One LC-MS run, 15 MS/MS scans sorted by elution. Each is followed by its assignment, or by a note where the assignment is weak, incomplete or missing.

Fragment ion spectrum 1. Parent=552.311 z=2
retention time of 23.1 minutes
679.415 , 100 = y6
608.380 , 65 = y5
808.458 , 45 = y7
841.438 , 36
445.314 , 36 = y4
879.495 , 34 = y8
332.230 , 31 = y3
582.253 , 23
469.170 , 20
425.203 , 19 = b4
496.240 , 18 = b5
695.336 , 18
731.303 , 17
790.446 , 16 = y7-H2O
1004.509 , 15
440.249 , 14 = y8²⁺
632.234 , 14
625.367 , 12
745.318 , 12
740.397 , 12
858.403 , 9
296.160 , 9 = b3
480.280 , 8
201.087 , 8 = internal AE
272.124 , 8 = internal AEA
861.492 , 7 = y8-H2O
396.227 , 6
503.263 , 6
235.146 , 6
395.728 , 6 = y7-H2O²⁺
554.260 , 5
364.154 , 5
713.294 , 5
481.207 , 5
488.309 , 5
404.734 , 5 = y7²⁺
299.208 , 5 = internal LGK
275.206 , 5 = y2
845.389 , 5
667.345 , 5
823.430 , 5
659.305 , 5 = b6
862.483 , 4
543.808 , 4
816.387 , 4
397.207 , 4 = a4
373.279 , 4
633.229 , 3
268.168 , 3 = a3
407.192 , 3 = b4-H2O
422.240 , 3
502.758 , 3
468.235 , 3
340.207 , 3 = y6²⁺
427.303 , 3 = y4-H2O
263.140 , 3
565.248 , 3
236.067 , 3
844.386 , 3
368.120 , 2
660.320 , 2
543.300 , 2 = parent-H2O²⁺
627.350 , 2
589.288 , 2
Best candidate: (pyro)-EIAEAYLGKK, probability 75%

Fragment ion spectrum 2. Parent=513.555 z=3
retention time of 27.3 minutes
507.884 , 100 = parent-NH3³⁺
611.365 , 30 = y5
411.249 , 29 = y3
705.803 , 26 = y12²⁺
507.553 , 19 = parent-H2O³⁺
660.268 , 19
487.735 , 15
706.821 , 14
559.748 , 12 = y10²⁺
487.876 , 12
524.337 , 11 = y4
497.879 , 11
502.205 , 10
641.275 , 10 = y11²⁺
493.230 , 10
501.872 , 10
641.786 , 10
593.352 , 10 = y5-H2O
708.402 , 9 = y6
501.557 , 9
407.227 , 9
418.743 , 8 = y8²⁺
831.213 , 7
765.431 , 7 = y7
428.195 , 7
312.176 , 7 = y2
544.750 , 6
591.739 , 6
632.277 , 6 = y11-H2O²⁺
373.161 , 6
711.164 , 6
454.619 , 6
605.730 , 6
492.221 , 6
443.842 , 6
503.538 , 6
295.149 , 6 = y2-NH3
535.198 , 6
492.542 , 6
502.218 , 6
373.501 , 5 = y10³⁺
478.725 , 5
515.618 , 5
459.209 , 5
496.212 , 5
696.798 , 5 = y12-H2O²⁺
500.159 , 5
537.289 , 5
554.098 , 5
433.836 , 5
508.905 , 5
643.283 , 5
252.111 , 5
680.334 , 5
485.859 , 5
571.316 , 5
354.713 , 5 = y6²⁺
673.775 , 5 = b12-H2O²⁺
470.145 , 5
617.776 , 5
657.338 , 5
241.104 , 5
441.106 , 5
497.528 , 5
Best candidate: QEYDEAGPSIVHR with a calcium ion in place of two protons (+37.947 Da); the site is not settled, probability 90%

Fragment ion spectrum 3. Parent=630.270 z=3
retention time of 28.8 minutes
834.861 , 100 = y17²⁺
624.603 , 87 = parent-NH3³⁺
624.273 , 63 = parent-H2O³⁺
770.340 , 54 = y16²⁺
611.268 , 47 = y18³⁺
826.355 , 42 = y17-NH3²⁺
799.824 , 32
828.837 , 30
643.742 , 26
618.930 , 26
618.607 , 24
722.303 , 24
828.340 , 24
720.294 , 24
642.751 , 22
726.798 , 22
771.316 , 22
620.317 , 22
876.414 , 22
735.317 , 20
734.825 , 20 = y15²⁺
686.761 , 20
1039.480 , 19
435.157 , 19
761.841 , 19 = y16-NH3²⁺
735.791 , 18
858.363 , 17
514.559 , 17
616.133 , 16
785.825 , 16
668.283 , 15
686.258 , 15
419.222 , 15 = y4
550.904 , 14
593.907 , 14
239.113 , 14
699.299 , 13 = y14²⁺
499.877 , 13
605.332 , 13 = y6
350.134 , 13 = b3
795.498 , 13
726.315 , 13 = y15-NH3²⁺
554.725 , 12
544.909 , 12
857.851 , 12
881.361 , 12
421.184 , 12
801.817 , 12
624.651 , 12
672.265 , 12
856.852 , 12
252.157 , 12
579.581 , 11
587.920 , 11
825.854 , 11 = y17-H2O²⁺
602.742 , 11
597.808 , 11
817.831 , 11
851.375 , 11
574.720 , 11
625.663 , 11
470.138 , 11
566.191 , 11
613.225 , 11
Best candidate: GYEAANVTGPNGDSVQGSK with a calcium ion in place of two protons (+37.947 Da); the site is not settled, probability 25%

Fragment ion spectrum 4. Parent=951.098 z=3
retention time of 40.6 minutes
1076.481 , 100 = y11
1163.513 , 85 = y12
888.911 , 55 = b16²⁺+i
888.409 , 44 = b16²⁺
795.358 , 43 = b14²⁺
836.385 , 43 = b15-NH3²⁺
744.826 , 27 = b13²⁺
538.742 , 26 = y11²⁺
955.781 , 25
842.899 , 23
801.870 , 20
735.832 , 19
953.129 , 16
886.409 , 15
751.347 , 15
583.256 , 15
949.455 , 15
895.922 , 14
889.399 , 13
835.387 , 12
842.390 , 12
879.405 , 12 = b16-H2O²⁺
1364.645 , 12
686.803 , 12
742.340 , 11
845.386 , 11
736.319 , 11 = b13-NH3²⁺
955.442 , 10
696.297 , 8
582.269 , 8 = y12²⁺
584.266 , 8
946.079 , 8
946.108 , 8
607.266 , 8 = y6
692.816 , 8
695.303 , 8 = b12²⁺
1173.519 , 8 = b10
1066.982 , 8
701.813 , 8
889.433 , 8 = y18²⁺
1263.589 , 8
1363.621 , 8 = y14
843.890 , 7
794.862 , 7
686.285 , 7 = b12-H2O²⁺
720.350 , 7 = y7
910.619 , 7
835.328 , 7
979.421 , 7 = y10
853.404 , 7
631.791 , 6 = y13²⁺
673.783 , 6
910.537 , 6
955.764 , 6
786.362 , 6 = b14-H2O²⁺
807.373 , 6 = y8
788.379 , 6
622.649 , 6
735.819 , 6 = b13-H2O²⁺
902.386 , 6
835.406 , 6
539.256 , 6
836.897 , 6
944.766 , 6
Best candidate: TNHYGHNSYVN(deam)TVTVSPDGSLC(cam)ASGGR, probability 65% or TNHYGHN(deam)SYVNTVTVSPDGSLC(cam)ASGGR, probability 10% or TN(deam)HYGHNSYVNTVTVSPDGSLC(cam)ASGGR, probability 10%
The fragments leave the site open.
Protein: Small ribosomal subunit protein RACK1 (BJG266_LOCUS23720, A0A816CL93)

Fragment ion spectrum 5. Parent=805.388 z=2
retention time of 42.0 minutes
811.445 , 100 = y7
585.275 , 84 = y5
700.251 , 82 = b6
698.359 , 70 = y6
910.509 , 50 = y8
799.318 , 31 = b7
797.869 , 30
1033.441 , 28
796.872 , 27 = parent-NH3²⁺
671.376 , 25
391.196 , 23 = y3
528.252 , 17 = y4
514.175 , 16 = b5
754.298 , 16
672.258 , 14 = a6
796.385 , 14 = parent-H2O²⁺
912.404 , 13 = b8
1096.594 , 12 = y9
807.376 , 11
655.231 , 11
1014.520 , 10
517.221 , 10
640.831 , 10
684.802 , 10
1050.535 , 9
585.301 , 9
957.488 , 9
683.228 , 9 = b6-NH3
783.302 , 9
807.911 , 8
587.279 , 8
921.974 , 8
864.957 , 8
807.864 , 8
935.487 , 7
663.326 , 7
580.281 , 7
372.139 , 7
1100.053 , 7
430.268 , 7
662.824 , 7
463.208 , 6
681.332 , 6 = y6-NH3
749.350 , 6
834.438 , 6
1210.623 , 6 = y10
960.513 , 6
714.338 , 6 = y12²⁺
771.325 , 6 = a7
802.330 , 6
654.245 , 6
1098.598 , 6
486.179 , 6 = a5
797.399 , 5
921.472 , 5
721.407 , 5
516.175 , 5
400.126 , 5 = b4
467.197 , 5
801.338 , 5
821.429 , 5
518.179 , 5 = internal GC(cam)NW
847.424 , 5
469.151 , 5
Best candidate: (pyro)-EAGC(cam)NWVILGHSER, probability 75%

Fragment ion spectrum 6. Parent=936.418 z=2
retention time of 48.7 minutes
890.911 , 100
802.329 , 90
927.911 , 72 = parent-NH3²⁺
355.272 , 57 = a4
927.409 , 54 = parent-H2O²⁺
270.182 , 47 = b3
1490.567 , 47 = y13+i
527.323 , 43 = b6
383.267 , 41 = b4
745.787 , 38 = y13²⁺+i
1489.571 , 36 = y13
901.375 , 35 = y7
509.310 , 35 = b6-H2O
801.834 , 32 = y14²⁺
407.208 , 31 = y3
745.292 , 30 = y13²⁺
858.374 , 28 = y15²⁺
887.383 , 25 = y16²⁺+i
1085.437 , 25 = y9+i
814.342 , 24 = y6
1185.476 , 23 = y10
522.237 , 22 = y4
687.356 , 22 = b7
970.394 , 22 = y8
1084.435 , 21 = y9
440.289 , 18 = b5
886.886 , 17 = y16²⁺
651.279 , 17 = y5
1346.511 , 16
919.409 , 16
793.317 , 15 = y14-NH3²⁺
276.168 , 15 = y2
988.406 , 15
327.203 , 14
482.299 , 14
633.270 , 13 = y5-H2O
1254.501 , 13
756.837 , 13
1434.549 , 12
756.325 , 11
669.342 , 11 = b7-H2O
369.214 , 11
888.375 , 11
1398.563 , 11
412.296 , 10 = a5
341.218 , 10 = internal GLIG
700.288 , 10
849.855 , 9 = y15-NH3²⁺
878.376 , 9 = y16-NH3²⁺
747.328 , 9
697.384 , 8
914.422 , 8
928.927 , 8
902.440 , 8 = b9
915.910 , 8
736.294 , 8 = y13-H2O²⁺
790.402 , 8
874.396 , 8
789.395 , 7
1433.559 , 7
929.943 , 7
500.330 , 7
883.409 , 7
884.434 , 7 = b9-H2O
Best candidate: VGLIGSC(cam)TNS(-h2o)SYEDMTR, probability 80% or VGLIGSC(cam)T(-h2o)NSSYEDMTR, probability 5%
The fragments leave the site open.

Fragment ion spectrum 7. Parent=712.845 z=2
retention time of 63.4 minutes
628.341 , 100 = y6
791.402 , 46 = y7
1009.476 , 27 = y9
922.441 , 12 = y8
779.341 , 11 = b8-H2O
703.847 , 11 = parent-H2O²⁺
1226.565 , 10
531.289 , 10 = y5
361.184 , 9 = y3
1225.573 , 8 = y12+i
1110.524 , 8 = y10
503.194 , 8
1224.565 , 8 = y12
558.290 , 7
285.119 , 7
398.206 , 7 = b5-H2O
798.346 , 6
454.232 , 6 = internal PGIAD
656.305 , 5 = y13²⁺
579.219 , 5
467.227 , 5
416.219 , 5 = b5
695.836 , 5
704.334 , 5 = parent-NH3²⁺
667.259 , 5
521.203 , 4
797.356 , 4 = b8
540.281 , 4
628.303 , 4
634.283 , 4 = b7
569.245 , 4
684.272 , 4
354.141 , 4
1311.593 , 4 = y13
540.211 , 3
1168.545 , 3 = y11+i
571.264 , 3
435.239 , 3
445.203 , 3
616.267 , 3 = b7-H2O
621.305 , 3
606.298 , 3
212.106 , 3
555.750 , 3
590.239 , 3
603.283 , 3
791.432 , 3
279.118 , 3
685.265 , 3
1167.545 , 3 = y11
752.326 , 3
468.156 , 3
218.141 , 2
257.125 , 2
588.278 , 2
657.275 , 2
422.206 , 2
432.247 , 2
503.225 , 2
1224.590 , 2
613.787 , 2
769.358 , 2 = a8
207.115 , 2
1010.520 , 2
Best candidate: LSGGTSMYPGIADR, probability 99%
Share of listed intensity explained: 66%

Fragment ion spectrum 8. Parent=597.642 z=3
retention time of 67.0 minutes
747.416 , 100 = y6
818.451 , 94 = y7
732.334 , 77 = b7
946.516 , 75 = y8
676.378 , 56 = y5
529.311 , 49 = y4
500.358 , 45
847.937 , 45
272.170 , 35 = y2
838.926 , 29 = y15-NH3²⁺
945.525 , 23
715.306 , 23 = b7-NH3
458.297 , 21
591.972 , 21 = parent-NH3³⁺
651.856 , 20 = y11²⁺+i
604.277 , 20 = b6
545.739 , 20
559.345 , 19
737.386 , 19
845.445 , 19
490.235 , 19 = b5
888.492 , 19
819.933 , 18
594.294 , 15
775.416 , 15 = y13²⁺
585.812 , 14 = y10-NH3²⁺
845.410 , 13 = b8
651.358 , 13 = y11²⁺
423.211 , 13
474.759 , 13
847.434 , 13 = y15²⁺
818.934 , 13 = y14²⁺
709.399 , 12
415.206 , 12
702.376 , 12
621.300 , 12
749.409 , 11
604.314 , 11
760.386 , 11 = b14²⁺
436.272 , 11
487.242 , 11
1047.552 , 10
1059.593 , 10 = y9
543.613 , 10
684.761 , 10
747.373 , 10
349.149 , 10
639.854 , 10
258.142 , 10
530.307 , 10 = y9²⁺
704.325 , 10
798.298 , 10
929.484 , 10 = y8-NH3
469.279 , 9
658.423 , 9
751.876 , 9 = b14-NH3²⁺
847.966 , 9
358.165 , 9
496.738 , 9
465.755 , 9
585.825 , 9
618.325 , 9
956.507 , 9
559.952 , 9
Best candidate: PGSFTNQIQAAFKEPR, probability 99%
Share of listed intensity explained: 57%

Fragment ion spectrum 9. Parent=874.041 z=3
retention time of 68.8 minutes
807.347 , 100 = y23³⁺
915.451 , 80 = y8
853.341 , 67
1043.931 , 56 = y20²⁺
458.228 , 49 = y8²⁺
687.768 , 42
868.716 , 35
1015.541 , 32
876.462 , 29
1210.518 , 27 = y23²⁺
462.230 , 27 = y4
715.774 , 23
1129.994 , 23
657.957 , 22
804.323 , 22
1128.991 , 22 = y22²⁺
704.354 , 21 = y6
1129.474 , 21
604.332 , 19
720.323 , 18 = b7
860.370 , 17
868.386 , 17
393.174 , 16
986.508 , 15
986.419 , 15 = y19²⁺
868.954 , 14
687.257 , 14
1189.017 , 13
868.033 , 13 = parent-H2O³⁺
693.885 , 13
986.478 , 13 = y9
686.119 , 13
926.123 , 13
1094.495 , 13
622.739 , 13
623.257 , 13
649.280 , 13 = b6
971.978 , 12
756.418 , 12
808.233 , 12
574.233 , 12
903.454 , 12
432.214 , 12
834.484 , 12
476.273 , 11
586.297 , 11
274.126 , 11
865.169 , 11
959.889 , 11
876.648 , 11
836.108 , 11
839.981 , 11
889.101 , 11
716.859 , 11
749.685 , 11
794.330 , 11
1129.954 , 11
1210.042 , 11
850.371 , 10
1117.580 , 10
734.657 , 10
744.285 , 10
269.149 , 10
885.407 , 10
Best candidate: AEYGLDATNVGDEGGFAPNIESAER, carrying a calcium ion in place of two protons (+37.947 Da) at an undetermined site, probability 40%

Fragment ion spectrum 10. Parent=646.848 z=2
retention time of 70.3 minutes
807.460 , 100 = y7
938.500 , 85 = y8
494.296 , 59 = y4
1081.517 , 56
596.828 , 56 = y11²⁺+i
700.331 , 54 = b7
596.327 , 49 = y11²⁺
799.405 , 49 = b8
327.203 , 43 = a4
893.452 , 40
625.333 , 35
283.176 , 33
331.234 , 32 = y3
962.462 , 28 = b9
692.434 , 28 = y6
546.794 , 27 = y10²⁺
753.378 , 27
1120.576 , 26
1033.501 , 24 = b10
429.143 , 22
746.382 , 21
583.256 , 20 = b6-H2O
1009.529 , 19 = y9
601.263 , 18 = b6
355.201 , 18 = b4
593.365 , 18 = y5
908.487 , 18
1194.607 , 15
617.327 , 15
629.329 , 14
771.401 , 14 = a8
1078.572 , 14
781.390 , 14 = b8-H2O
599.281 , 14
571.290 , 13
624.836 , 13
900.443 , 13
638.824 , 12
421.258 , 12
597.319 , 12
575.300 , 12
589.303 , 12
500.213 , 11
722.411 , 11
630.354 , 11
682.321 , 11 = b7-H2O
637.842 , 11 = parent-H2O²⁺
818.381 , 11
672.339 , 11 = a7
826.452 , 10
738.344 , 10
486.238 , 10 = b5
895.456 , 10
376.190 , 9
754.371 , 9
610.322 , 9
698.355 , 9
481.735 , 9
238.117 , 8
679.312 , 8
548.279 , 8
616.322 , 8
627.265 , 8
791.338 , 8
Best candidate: TVT(-h2o)AMDVVYALK, probability 75% or T(-h2o)VTAMDVVYALK, probability 10%
The fragments leave the site open.

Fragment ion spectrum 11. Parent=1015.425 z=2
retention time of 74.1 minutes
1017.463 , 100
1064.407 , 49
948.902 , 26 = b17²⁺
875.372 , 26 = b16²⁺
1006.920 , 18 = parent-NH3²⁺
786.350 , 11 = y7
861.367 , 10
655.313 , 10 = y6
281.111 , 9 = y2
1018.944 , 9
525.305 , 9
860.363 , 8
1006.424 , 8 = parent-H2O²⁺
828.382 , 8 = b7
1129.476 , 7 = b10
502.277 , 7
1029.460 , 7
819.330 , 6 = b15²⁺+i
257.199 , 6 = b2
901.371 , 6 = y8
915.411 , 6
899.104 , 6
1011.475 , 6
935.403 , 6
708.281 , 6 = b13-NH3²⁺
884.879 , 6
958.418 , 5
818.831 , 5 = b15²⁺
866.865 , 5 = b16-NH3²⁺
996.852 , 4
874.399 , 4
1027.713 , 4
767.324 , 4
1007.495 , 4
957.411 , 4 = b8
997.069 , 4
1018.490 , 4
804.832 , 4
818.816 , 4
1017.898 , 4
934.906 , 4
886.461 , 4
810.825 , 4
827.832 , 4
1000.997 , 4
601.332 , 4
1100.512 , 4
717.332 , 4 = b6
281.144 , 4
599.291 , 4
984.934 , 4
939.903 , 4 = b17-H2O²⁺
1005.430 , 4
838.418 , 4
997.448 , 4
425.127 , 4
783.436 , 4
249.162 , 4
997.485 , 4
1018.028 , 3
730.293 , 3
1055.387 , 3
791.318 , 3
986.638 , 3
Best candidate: KKEESDE(-h2o)EGDDMGFGLFD, probability 30% or KKEES(-h2o)DEEGDDMGFGLFD, probability 15% or KKEESD(-h2o)EEGDDMGFGLFD, probability 10% or KKE(-h2o)ESDEEGDDMGFGLFD, probability 10%
The fragments leave the site open.

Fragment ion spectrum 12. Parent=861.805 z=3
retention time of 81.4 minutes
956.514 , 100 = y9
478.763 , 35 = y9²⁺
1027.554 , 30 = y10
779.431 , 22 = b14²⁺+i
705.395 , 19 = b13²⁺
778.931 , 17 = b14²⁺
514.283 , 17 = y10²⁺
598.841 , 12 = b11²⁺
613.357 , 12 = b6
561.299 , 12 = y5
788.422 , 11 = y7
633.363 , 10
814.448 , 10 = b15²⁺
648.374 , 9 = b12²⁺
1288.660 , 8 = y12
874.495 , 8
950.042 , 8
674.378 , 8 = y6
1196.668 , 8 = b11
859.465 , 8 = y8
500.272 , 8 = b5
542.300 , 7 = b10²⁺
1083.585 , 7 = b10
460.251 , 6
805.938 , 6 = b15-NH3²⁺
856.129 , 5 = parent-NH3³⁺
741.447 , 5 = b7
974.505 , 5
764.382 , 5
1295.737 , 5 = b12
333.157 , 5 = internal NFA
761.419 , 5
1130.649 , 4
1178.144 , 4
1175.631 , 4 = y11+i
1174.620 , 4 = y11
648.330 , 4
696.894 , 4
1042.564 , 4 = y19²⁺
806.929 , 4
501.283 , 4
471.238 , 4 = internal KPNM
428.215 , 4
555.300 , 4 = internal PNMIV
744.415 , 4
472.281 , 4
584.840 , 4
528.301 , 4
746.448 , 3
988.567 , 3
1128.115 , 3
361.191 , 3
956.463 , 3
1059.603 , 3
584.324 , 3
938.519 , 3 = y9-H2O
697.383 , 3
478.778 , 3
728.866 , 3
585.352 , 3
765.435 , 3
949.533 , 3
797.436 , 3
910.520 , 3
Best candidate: VE(me)TGVLKPNMIVNFAPANLSGE(me)VR, probability 55%

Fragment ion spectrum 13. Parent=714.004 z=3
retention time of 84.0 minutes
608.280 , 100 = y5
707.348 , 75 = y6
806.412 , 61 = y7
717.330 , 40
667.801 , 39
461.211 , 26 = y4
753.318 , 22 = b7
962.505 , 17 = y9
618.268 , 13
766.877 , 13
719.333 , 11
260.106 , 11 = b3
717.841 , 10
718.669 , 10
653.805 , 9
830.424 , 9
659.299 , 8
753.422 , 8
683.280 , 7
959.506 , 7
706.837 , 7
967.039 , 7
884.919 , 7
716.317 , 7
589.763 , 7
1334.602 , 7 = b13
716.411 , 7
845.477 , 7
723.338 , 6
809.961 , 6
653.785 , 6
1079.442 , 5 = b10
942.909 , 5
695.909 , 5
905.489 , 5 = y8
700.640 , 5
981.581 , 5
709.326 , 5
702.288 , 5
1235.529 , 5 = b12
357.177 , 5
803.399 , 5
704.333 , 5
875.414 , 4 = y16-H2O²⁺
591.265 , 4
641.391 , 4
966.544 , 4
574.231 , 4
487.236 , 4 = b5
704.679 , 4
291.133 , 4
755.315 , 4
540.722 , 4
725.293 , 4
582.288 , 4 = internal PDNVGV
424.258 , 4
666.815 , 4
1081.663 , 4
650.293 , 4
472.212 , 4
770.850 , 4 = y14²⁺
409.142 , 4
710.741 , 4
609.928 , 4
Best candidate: GMALNLEPDNVGVVVFGNDR, carrying an aluminium ion in place of three protons (+23.958 Da) at an undetermined site, probability 90%

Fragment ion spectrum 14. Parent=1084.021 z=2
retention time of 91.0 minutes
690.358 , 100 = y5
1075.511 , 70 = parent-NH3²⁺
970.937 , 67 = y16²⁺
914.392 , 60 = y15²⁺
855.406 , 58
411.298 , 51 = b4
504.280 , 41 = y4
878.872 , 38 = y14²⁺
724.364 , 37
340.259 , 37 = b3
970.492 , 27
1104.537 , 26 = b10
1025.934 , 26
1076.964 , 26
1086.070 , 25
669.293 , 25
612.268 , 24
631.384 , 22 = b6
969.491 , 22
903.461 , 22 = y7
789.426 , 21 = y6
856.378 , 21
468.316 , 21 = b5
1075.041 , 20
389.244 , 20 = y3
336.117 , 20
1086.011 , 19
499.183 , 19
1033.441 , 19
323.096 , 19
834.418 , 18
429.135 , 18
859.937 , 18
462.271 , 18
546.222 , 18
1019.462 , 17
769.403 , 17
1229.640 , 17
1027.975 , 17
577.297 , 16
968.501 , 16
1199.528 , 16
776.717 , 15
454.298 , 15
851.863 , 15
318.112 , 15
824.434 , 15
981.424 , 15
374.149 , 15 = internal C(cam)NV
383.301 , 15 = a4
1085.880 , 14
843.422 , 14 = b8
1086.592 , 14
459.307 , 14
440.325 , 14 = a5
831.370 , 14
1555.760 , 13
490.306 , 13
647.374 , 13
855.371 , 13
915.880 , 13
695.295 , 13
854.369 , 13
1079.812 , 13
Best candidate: LLLAGYD(-h2o)DFNC(cam)NVWDTLR, probability 45% or LLLAGYDD(-h2o)FNC(cam)NVWDTLR, probability 45%
The fragments leave the site open.

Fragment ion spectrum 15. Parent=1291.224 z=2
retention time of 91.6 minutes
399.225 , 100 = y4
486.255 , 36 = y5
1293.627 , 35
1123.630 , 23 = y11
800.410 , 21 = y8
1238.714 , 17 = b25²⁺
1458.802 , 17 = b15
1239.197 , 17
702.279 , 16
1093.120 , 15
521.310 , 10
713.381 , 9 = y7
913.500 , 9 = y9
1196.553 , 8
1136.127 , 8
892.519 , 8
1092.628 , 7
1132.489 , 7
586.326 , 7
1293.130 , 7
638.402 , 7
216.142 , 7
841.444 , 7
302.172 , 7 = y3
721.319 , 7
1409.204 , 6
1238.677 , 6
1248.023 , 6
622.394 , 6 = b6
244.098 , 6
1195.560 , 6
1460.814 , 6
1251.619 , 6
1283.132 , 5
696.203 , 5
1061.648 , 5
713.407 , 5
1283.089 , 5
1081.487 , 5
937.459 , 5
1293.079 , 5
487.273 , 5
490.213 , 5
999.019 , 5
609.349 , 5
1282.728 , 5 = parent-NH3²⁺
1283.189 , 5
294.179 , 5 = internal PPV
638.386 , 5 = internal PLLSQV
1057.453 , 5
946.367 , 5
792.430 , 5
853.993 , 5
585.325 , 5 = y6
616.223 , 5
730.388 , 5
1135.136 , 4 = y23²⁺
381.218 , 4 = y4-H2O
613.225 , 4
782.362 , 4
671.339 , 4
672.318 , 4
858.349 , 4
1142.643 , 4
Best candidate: VNVPVIGGHSGNTIIPLLSQVSPPVS, probability 90%
Share of listed intensity explained: 45%

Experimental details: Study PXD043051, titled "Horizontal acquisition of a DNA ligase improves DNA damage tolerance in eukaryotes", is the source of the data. The biological source of the sample is Adineta vaga. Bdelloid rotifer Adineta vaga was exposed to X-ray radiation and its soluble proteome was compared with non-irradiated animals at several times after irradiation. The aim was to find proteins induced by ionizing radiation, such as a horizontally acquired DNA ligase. Experimental condition: material: whole animal soluble protein extract. Proteins were digested with trypsin. Spectra were acquired on timsTOF Pro.